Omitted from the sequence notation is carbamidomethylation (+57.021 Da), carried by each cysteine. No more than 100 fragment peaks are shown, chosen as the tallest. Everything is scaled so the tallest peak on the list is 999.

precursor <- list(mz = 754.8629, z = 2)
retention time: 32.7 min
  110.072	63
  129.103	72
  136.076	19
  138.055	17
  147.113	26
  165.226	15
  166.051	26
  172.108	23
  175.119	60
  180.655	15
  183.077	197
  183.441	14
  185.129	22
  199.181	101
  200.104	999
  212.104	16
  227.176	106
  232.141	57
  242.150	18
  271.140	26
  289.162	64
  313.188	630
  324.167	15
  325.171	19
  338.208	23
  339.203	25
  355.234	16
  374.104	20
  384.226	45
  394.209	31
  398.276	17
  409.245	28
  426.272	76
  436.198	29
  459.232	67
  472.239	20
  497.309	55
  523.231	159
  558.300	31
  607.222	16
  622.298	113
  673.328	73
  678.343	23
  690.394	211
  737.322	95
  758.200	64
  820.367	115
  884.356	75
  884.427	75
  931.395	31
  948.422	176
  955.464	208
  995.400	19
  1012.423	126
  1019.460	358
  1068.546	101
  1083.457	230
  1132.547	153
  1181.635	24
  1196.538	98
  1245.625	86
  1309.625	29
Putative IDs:
- AQLLAQM[+15.9949]DVSM[+15.9949]GGR (99%)
Chemical formula: C60H105N19O22S2 | Intensity explained: 78% | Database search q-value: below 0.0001 | Measured neutral mass: 1507.711 Da
Fragment assignments:
200.104  b2
313.188  b3
1019.460  y10-CH4SO
1083.457  y10
183.077  b2-NH3
948.422  y9-CH4SO
523.231  y5
1132.547  y11-CH4SO
1012.423  y9
820.367  y8-CH4SO
622.298  y6
227.176  int(LL)
199.181  int(LL-CO)
1196.538  y11
737.322  y7
1245.625  y12-CH4SO
426.272  b4
884.356  y8
673.328  y7-CH4SO
459.232  y5-CH4SO
289.162  y3
175.119  y1
232.141  y2
497.309  b5
558.300  y6-CH4SO
436.198  y4
1309.625  y12
409.245  b4-NH3
172.108  a2
185.129  int(LA)
995.400  y9-NH3
242.150  int(QL)
398.276  a4
355.234  int(QLL)

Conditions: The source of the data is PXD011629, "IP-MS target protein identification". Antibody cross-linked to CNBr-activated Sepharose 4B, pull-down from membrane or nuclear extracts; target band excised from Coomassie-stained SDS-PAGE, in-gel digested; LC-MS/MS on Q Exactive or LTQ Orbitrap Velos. Sample conditions: material: SDS-PAGE gel band of immunoprecipitate; treatment: immunoprecipitation with monoclonal antibody; extract: antibody pull-down, in-gel digest. Protease for the digest: trypsin. Fragmentation used: HCD.